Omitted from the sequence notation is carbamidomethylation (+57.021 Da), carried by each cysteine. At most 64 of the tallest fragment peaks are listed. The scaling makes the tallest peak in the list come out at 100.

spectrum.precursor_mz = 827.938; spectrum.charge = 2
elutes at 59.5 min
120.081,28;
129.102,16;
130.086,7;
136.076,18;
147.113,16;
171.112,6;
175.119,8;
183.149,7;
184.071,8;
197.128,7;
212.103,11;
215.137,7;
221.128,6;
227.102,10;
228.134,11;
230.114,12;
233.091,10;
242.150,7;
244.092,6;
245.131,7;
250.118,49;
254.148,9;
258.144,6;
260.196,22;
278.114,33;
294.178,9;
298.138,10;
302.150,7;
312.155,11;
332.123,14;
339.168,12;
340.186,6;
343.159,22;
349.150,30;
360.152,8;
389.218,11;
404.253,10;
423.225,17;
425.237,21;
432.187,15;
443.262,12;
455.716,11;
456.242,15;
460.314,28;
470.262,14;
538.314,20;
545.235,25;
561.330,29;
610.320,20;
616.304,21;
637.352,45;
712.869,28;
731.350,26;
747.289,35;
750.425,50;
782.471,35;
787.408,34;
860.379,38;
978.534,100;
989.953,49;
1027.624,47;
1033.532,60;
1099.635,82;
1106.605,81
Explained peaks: 120.081 [imm. F]; 129.102 [y1-H2O]; 130.086 [y1-NH3]; 136.076 [imm. Y]; 147.113 [y1]; 250.118 [a2]; 258.144 [y2-H2O]; 278.114 [b2]; 332.123 [b3-NH3]; 349.150 [b3]; 423.225 [y3]; 432.187 [b4-H2O]; 456.242 [internal VQEV]; 470.262 [internal QEVI]; 637.352 [y5]; 750.425 [y6]; 978.534 [y8]; 1106.605 [y9]
Interpretation: NYATVQEVITLFEK, secure, 99%
Formula: C76H119N17O24 | Monoisotopic mass: 1653.8614 Da | Matched intensity: 39% | Backbone bonds with an ion: 8 of 13 | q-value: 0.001 | Order not fixed by the main ion series: N1-Y2, T4-V5, E7-V8, T10-L11, F12-E13

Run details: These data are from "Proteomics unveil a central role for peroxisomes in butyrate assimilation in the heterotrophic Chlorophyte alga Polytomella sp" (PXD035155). Source species: Polytomella sp. SAG 198.80. Sample details: strain: SAG 198.80; material: cells; medium: HAP medium with acetate (1 gC/L); time: exponential growth phase. The protease here was trypsin. Acquisition was done on Q Exactive HF.